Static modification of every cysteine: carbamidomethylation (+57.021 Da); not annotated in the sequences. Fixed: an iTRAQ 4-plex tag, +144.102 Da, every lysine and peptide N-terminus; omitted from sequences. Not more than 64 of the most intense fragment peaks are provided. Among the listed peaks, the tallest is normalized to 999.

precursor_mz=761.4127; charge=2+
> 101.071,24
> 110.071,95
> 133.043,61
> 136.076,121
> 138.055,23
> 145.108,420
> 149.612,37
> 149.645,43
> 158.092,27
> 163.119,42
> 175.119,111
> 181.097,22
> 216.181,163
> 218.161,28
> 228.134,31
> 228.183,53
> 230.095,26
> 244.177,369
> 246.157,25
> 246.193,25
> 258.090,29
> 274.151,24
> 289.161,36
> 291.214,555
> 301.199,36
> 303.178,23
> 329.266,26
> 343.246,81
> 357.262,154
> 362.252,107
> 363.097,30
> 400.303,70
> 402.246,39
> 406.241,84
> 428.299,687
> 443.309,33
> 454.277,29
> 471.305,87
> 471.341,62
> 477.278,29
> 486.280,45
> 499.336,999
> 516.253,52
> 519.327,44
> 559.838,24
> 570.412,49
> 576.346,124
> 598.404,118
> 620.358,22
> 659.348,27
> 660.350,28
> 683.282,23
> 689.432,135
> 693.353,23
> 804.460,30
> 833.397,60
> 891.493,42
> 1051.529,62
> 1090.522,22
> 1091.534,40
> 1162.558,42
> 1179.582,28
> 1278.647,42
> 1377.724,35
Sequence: VVQCSDLGLDK
Posterior probability: 99%
Alternatives: n/a
Mods: only the fixed ones
Chemical formula: C59[13C]6H112N16[15N]2O21S
Monoisotopic mass: 1520.8112 Da
Explained intensity: 42%
Bond coverage: 10 of 10
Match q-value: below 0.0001
Protein: Decorin (Dcn, P28654)
Position in protein: 59-69
Order not fixed by the main ion series: none
Fragment annotation: 101.071 [Q immonium], 133.043 [C(cam) immonium], 145.108 [cleaved tag], 216.181 [a1], 244.177 [b1], 291.214 [y1], 343.246 [b2], 363.097 [internal CSD], 406.241 [y2], 443.309 [a3], 454.277 [b3-NH3], 471.305 [b3], 519.327 [y3], 576.346 [y4], 689.432 [y5], 804.460 [y6], 833.397 [b6], 891.493 [y7], 1051.529 [y8], 1162.558 [y9-NH3], 1179.582 [y9], 1278.647 [y10]

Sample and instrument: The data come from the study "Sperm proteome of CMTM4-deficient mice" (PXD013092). Sample: Mus musculus. Experimental condition: material: sperm; itraq mix: Cmtm4 knockout and wild type. The proteins were cleaved with trypsin. The instrument in this experiment was Q Exactive.